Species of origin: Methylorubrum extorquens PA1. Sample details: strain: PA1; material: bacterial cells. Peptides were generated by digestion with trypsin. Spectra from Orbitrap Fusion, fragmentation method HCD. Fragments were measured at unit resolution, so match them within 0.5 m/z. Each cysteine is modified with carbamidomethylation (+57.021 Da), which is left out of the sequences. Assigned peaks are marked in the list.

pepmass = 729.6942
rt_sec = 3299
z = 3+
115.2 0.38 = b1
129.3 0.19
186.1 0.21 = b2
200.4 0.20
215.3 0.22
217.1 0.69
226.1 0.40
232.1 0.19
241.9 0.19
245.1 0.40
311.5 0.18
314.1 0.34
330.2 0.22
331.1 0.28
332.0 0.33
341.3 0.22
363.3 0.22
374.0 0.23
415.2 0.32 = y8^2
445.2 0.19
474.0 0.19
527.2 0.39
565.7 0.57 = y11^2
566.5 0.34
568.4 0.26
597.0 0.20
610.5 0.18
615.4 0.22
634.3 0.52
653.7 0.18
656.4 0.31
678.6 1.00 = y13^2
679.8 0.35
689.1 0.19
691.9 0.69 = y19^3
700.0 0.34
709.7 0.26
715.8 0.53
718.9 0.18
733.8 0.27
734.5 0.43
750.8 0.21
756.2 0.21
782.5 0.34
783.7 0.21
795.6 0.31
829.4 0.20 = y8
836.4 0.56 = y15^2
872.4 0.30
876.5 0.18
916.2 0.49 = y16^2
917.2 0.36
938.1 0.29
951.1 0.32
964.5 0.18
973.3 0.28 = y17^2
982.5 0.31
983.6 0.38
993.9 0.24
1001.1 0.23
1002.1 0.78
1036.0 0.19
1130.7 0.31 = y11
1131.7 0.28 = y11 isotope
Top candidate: [Carbamyl]-AAGNCWEPKPGFPEKIAGSK, probability 35% / another sequence or form, probability 65%
Measured neutral mass: 2186.061 Da